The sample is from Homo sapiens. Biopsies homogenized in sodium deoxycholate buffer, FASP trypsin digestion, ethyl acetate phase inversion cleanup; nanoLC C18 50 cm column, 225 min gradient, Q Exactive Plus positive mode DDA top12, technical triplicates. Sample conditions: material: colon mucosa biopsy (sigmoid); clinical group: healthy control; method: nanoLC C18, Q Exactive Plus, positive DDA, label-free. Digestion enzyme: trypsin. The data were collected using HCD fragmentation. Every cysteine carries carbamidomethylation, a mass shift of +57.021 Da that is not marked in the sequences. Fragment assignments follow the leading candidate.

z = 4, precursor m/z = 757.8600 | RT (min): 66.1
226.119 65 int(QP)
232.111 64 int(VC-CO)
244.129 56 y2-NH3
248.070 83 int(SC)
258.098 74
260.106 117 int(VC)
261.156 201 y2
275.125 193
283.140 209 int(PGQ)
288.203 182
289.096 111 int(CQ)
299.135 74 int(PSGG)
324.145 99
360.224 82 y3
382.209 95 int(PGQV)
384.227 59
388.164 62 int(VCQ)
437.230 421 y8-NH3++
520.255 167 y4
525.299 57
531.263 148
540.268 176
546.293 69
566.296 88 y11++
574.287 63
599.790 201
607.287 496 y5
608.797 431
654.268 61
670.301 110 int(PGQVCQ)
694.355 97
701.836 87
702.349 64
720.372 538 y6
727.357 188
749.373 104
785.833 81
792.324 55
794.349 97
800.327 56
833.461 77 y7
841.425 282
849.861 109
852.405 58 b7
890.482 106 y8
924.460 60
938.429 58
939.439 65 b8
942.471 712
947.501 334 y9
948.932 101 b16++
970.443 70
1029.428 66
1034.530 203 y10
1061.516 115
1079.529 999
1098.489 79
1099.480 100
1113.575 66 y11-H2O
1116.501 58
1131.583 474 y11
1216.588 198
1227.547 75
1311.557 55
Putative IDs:
1. VVVCQEHSCKPGQVCQPSGGILSCVNK picked at isotope +1: low
2. VVVCQEHSCKPGQ(deam)VCQPSGGILSCVNK: very low
3. VVVCQEHSCKPGQVCQ(deam)PSGGILSCVNK: very low
Precursor neutral mass: 3027.411 Da (M+1 peak)